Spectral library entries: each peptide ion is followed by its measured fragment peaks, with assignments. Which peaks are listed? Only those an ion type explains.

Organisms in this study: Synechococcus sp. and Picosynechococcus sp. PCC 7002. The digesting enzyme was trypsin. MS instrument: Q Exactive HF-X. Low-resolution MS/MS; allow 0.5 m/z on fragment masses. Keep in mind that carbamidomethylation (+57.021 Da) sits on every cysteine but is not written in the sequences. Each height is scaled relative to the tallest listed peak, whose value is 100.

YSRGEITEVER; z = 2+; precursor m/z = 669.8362
#1 Peak: 287.2 / 2 y2-NH3+
#2 Peak: 390.3 / 2 b3-NH3+
#3 Peak: 403.3 / 28 y3+
#4 Peak: 404.3 / 5 y3+ 13C
#5 Peak: 407.2 / 9 b3+
#6 Peak: 408.2 / 2 b3+ 13C
#7 Peak: 532.4 / 4 y4+
#8 Peak: 544.8 / 11 y9++
#9 Peak: 588.5 / 5 y10++
#10 Peak: 593.3 / 20 b5+
#11 Peak: 594.3 / 4 b5+ 13C
#12 Peak: 633.3 / 19 y5+
#13 Peak: 661.1 / 100 precursor-H2O++
#14 Peak: 706.5 / 7 b6+
#15 Peak: 746.4 / 26 y6+
#16 Peak: 747.5 / 12 y6+ 13C
#17 Peak: 789.4 / 4 b7-H2O+
#18 Peak: 807.4 / 5 b7+
#19 Peak: 808.3 / 2 b7+ 13C
#20 Peak: 875.5 / 4 y7+
#21 Peak: 876.5 / 2 y7+ 13C
#22 Peak: 908.6 / 6 a8+
#23 Peak: 932.4 / 43 y8+
#24 Peak: 933.5 / 16 y8+ 13C
#25 Peak: 936.5 / 39 b8+
#26 Peak: 937.5 / 19 b8+ 13C
#27 Peak: 1035.5 / 14 b9+
#28 Peak: 1036.5 / 7 b9+ 13C
#29 Peak: 1136.6 / 5 a10+
#30 Peak: 1158.7 / 3 y10-NH3+
#31 Peak: 1164.6 / 36 b10+
#32 Peak: 1165.6 / 26 b10+ 13C
Confidence in the match: 99%